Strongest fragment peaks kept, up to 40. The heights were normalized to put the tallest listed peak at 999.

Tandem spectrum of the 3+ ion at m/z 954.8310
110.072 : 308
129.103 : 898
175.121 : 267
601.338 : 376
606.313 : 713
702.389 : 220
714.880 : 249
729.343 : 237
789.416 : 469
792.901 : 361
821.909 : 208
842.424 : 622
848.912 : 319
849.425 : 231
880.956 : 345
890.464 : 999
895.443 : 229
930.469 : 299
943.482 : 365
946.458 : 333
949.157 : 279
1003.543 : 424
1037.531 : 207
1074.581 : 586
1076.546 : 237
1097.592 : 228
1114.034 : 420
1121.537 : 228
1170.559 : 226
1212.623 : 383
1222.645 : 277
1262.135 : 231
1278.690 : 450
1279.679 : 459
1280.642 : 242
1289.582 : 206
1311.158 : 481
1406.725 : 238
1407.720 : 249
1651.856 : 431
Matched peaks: 110.072: immonium H | 175.121: y1 | 601.338: y5 | 606.313: b10²⁺ | 702.389: y6 | 789.416: y7 | 792.901: b13²⁺ | 890.464: y8 | 930.469: b16²⁺ | 943.482: b8-NH3 | 949.157: parent-NH3³⁺ | 1003.543: y9 | 1037.531: b18²⁺ | 1074.581: y10 | 1097.592: b9 | 1278.690: y12 | 1311.158: y23²⁺ | 1407.720: y13 | 1651.856: y15
Top candidate: KIVNETQFHNPFQ[+0.9840]GFALTSTPSEIR [0.70]; else KIVNETQFHN[+0.9840]PFQGFALTSTPSEIR [0.15]
These differ only in where the modification sits.
Source protein: Galactose-1-phosphate uridylyltransferase (SAMN02745219_00899, A0A1M6DGM1) | Measured neutral mass: 2861.471 Da

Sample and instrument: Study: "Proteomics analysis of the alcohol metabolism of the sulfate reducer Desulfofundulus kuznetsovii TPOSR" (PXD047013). Organism: Desulfofundulus sp. TPOSR. Proteins were digested with trypsin. Fragmentation was carried out by HCD, with Orbitrap Exploris 480 as the instrument.